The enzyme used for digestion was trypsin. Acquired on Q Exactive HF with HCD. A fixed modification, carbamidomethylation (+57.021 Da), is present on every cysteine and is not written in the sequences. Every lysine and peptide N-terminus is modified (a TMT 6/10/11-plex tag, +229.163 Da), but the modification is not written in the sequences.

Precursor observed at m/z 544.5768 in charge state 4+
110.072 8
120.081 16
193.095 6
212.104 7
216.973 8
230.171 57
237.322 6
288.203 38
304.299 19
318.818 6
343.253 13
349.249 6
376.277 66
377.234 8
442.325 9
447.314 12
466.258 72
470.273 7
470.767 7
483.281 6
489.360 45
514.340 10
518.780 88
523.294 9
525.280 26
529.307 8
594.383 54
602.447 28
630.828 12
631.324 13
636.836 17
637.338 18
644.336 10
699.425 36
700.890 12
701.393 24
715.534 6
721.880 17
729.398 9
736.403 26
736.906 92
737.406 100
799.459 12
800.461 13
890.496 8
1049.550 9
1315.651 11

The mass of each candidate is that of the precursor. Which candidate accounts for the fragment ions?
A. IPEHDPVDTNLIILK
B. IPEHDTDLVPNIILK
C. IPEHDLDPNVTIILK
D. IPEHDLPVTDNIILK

The peptide is IPEHDLDPNVTIILK (C). Matched b and y fragment ions: 5 for A, 5 for B, 8 for C and 5 for D.

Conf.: 0.99
Annotated peaks: 110.07 (Imm-H), 230.17 (cleaved tag), 343.25 (b1), 376.28 (y1), 489.36 (y2), 525.28 (b7++), 602.45 (y3), 630.83 (b9++), 631.32 (b9++ 13C), 715.53 (y4), 721.88 (b11-H2O++), 1049.55 (b7)